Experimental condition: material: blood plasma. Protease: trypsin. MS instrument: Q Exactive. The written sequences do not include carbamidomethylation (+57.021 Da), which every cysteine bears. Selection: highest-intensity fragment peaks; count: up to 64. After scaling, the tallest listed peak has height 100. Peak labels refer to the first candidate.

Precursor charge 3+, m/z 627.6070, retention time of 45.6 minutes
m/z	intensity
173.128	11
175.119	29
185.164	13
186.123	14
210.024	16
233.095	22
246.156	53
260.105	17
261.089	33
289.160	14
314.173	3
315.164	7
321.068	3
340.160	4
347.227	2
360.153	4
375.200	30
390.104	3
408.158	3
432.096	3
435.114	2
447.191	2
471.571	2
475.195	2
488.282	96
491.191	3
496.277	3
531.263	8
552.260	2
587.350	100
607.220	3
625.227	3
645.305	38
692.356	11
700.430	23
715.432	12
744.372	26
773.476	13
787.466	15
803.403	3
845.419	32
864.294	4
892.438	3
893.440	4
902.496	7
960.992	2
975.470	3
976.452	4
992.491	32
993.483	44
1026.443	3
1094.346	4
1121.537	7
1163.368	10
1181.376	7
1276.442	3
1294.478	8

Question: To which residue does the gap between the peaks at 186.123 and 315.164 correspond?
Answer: The gap amounts to 129.041; the matching residue is glutamate (E) at residue mass 129.043.

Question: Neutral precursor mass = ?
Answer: Subtract 1.00728 from the m/z and multiply the result by 3: 1879.799 Da.

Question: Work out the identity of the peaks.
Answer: 175.119 = y1 +R, 246.156 = y2 +A, 375.200 = y3 +E, 488.282 = y4 +L, 587.350 = y5 +V, 700.430 = y6 +L, 787.466 = y7 +S, 902.496 = y8 +D, 186.123 = b2 +GK, 315.164 = b3 +E, 475.195 = b4 +C, 864.294 = b7 +CND, 1094.346 = b9 +DD, 1181.376 = b10 +S, 1294.478 = b11 +L, 1163.368 = b10-H2O, 1276.442 = b11-H2O, 321.068 = internal CC

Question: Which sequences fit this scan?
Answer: GKECCNDDDSLVLEAR
Confidence: firm, 99%
Runners-up: none found
Further peaks fit a co-eluting peptide: MEFTVNQNNR [z=2] - 261.089 = b2, 289.160 = y2, 408.158 = b3, 531.263 = y4, 645.305 = y5, 744.372 = y6, 845.419 = y7, 992.491 = y8, 1121.537 = y9